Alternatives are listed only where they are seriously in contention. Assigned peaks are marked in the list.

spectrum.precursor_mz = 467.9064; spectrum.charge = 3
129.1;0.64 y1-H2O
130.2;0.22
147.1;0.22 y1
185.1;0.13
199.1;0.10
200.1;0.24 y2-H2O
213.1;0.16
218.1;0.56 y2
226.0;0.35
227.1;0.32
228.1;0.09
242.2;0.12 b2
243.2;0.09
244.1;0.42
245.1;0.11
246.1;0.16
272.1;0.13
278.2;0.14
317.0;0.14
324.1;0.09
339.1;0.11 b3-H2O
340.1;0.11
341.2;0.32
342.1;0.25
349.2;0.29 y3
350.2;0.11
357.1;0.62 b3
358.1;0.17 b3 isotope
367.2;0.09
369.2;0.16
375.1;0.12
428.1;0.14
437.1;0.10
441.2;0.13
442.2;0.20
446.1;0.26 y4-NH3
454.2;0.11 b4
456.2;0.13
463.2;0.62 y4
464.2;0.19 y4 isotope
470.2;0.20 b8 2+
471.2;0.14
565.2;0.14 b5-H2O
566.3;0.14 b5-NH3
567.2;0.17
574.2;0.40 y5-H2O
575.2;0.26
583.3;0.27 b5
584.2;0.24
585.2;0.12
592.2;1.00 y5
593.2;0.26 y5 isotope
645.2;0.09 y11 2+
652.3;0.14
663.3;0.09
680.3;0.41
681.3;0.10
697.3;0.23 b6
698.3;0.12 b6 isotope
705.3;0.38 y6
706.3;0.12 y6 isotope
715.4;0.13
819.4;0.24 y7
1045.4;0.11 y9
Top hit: LKDPENLENMAK (prob. 99%)
Mods: none
Chemical formula: C59H100N16O21S
Calculated mass: 1400.6970 Da
Precursor error: +0.3 ppm
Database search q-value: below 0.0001
Protein: TPR repeat (Tery_1883, Q114D5)
Protein positions: 81-92
Species: Trichodesmium erythraeum
Order not shown by the fragments: none

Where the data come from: The sample analysed here came from Trichodesmium erythraeum IMS101. Experimental condition: strain: IMS101. Proteins were digested with trypsin. Which instrument? Orbitrap Fusion. Expect fragment mass errors of up to 0.5 m/z.